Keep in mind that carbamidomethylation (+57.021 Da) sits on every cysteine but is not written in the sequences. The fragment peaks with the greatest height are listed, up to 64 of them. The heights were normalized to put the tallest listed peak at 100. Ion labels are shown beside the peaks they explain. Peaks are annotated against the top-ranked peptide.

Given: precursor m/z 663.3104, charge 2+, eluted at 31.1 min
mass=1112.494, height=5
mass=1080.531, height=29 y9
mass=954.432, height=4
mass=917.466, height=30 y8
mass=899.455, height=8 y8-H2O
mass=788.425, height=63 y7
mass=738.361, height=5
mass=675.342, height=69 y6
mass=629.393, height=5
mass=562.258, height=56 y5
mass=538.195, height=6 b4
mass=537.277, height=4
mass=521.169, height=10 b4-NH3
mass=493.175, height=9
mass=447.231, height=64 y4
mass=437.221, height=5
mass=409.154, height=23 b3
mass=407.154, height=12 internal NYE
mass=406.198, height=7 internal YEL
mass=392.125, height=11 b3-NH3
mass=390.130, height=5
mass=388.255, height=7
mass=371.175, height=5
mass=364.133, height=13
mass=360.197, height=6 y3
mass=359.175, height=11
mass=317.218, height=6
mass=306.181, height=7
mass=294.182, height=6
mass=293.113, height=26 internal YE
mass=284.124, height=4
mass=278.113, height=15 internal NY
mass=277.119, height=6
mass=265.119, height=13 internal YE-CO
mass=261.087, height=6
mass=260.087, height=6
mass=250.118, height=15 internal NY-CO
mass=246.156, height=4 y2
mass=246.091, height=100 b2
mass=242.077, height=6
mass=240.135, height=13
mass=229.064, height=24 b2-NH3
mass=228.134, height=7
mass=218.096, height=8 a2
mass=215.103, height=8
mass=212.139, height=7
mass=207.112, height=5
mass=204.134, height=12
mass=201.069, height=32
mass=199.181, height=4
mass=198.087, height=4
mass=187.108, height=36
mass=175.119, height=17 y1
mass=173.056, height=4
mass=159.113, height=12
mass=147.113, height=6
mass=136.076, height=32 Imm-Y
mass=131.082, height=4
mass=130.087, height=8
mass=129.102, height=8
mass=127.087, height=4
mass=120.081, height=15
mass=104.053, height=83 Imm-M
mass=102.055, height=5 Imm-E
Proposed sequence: MNYELLDSNAR (confidence 0.99)
Mods: none
Mass error: -1.4 ppm
Matched intensity: 70%
Source protein: Complement factor H (LOC106595673, A0ABM3CBC1)
Residues: 424-434

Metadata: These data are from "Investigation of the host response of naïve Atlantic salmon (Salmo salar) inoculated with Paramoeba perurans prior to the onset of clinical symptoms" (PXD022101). The sample is from Salmo salar. Naive Atlantic salmon were challenged with the amoeba Paramoeba perurans, the cause of amoebic gill disease, and gill and serum were sampled from unchallenged controls and at 2, 3, 4, 7, 9, 11 and 14 days post-inoculation (four fish per timepoint). Label-free proteomics compared each timepoint with naive controls to characterise the early host immune response. This deposit holds serum runs only. Proteolytic enzyme: trypsin. Run on Q Exactive, fragmented with HCD.